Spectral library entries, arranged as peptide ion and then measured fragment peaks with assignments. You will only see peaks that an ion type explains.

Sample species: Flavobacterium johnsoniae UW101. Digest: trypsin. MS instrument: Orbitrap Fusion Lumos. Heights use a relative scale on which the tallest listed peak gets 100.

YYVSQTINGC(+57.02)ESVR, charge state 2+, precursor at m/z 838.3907
```text
- 299.139 ... 100% (a2+)
- 1250.577 ... 95% (y11+)
- 327.134 ... 70% (b2+)
- 1035.487 ... 67% (y9+)
- 821.356 ... 59% (y7+)
- 934.440 ... 44% (y8+)
- 1349.643 ... 29% (y12+)
- 707.313 ... 26% (y6+)
- 1163.545 ... 22% (y10+)
- 1233.557 ... 13% (y11-NH3+)
- 175.119 ... 11% (y1+)
- 361.219 ... 10% (y3+)
- 1146.523 ... 9% (y10-NH3+)
- 426.202 ... 8% (b3+)
- 216.098 ... 8% (int. SQ)
- 1232.565 ... 8% (y11-H2O+)
- 804.332 ... 8% (y7-NH3+)
- 1145.533 ... 6% (y10-H2O+)
- 235.144 ... 5% (int. YV-CO)
- 1018.466 ... 5% (y9-NH3+)
- 1332.625 ... 5% (y12-NH3+)
- 1017.473 ... 5% (y9-H2O+)
- 490.263 ... 5% (y4+)
- 1331.631 ... 4% (y12-H2O+)
- 187.107 ... 4% (int. VS)
- 274.187 ... 4% (y2+)
- 317.145 ... 4% (int. SQT)
- 398.203 ... 4% (a3+)
- 263.138 ... 3% (int. YV)
- 332.160 ... 3% (int. YVS-H2O)
- 650.292 ... 3% (y5+)
- 917.416 ... 3% (y8-NH3+)
- 495.225 ... 3% (b4-H2O+)
- 513.235 ... 3% (b4+)
- 803.348 ... 2% (y7-H2O+)
- 350.171 ... 2% (int. YVS)
- 215.138 ... 2% (int. TI)
- 573.269 ... 2% (y10-H2O++)
- 742.346 ... 2% (b6+)
- 230.114 ... 2% (int. QT)
```
Probability correct: 0.99

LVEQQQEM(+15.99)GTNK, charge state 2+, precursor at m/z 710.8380
```text
- 185.164 ... 100% (a2+)
- 213.159 ... 45% (b2+)
- 1208.515 ... 35% (y10+)
- 240.098 ... 30% (int. EQ-H2O)
- 695.300 ... 29% (y6+)
- 1144.519 ... 29% (y10-CH4SO+)
- 951.417 ... 27% (y8+)
- 419.225 ... 25% (y4+)
- 823.357 ... 25% (y7+)
- 566.257 ... 23% (y5+)
- 934.391 ... 19% (y8-NH3+)
- 261.155 ... 16% (y2+)
- 129.102 ... 16% (y1-H2O+)
- 806.334 ... 15% (y7-NH3+)
- 258.108 ... 15% (int. EQ)
- 759.362 ... 14% (y7-CH4SO+)
- 1062.453 ... 14% (y9-NH3+)
- 1079.482 ... 13% (y9+)
- 257.124 ... 13% (int. QQ)
- 631.305 ... 11% (y6-CH4SO+)
- 1191.498 ... 11% (y10-NH3+)
- 887.420 ... 10% (y8-CH4SO+)
- 1015.482 ... 10% (y9-CH4SO+)
- 368.157 ... 7% (int. EQQ-H2O)
- 386.164 ... 7% (int. EQQ)
- 362.203 ... 7% (y3+)
- 229.118 ... 7% (int. VE)
- 502.263 ... 7% (y5-CH4SO+)
- 147.113 ... 6% (y1+)
```
Probability correct: 0.99

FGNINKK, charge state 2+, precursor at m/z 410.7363
```text
- 120.080 ... 100% (imm F)
- 673.397 ... 27% (y6+)
- 177.102 ... 10% (a2+)
- 129.102 ... 10% (y1-H2O+)
- 243.145 ... 10% (int. NK)
- 389.247 ... 9% (y3+)
- 205.097 ... 9% (b2+)
- 172.071 ... 8% (int. GN)
- 656.372 ... 8% (y6-NH3+)
- 616.375 ... 8% (y5+)
- 275.207 ... 7% (y2+)
- 319.140 ... 6% (b3+)
- 147.112 ... 4% (y1+)
```
Probability correct: 0.99